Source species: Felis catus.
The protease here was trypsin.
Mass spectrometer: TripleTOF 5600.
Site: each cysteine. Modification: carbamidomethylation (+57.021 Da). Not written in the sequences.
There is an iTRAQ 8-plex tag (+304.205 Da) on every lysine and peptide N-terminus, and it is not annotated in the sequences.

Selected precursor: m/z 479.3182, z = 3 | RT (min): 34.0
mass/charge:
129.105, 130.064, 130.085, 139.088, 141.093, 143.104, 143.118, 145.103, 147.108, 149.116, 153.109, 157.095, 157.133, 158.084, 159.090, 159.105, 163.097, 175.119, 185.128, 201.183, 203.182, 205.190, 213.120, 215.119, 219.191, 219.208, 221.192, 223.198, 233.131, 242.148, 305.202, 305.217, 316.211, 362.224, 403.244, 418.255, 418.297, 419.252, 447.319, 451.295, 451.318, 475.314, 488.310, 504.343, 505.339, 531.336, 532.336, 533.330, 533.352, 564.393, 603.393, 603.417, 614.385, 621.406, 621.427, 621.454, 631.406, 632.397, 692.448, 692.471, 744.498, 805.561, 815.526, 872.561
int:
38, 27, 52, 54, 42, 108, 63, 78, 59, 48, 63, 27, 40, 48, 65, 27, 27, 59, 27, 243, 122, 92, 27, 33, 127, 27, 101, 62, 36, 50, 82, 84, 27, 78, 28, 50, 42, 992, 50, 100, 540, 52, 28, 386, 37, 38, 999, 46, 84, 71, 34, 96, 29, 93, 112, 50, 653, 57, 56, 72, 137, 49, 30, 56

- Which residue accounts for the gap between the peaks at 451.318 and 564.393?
  The observed gap, 113.075, agrees with the residue mass of leucine or isoleucine (L/I), 113.084.

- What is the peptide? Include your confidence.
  {"NLVLAGIK": "99%"}

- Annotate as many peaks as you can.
  532.336: b2
419.252: b1
631.406: b3
451.318: y1
504.343: a2
744.498: b4
621.427: y3
603.417: a3
692.471: y4
564.393: y2
872.561: b6
242.148: internal LAG
805.561: y5
157.133: internal LA-CO
815.526: b5
614.385: b3-NH3
185.128: internal LA

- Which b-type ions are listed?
  b1, b2, b3, b4, b5 and b6.